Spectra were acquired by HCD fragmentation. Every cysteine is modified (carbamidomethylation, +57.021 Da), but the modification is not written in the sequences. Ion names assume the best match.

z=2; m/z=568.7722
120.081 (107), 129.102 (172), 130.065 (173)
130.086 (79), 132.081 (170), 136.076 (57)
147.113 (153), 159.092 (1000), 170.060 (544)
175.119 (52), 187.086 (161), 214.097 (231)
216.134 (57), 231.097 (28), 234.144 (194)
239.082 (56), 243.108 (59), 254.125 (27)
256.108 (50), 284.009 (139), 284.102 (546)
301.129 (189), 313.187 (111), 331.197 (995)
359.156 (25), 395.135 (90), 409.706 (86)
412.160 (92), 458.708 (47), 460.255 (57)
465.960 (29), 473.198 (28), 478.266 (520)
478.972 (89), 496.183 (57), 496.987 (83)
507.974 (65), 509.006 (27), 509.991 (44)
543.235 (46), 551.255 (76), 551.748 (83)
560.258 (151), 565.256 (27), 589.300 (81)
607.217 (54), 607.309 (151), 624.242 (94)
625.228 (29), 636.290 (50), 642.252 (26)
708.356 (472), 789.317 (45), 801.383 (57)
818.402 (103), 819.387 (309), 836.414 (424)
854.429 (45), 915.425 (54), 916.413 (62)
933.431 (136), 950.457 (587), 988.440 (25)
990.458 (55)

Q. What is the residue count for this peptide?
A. 9 residues.

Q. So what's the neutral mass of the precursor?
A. It comes to 1135.530 Da, via (m/z − 1.00728) × 2.

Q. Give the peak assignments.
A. 120.081 imm. F | 129.102 y1-H2O | 130.086 y1-NH3 | 147.113 y1 | 159.092 imm. W | 216.134 y2-H2O | 231.097 internal-TE | 234.144 y2 | 243.108 internal-NQ | 284.102 b2-NH3 | 301.129 b2 | 313.187 y3-H2O | 331.197 y3 | 359.156 internal-QTE | 409.706 y7-H2O++ | 412.160 b3-NH3 | 460.255 y4-H2O | 473.198 internal-NQTE | 478.266 y4 | 560.258 prec-NH3++ | 589.300 y5-H2O | 607.309 y5 | 642.252 b5-NH3 | 708.356 y6 | 789.317 b6-NH3 | 818.402 y7-H2O | 819.387 y7-NH3 | 836.414 y7 | 933.431 y8-NH3 | 950.457 y8

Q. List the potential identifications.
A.
* WNQTEFPSK - high

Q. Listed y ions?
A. y1, y2, y3, y4, y5, y6, y7 and y8.